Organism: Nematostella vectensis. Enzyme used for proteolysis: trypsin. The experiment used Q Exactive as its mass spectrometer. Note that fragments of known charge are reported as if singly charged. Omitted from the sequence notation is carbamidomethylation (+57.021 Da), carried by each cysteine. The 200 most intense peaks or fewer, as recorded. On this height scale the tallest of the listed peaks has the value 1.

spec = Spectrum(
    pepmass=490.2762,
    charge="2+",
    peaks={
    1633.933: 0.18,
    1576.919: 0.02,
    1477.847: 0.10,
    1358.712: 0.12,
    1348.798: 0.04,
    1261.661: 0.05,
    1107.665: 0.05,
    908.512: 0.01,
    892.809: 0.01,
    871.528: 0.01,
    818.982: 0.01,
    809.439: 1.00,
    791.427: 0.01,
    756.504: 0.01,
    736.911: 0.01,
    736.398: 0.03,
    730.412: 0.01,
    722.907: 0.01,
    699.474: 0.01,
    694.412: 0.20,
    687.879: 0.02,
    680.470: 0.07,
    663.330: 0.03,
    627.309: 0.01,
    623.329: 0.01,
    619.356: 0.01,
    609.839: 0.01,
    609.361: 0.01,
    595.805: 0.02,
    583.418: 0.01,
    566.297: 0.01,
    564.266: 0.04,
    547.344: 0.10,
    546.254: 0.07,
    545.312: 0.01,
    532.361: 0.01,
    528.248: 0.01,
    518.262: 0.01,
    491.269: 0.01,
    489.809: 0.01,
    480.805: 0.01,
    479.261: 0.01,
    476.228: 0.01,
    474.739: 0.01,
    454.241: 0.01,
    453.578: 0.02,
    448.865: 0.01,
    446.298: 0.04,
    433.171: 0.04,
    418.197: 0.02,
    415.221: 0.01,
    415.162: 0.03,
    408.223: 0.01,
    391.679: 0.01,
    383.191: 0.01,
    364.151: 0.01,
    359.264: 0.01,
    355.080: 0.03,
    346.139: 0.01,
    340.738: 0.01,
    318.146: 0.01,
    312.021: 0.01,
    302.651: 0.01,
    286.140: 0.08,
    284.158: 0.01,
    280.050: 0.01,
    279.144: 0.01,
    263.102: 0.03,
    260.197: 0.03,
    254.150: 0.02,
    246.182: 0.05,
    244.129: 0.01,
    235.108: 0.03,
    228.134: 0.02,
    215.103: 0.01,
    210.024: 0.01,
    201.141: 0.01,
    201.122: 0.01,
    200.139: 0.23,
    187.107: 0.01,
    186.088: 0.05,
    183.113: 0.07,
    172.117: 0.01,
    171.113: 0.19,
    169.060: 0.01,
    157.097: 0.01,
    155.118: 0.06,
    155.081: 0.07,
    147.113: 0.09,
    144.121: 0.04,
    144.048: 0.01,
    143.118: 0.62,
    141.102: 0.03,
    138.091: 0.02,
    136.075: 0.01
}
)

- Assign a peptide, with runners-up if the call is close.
  1. AVDFTSLVK: 99%

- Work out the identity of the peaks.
  143.118 a2, 144.121 a2 13C, 147.113 y1, 171.113 b2, 172.117 b2 13C, 183.113 SL-H2O internal, 187.107 VD-CO internal, 201.122 SL internal, 215.103 VD internal, 235.108 DF-CO internal, 246.182 y2, 263.102 DF internal, 286.140 b3, 346.139 DFT-H2O internal, 359.264 y3, 364.151 DFT internal, 446.298 y4, 547.344 y5, 694.412 y6, 791.427 y7-H2O, 809.439 y7, 908.512 y8

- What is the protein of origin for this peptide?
  Caffeoyl-CoA O-methyltransferase (NEMVEDRAFT_v1g25565, A7RZ56), residues 34 to 42.

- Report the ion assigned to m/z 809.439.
  The signal at m/z 809.439 is annotated y7: the last 7 residues (DFTSLVK), charge 1+.

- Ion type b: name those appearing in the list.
  b2 and b3.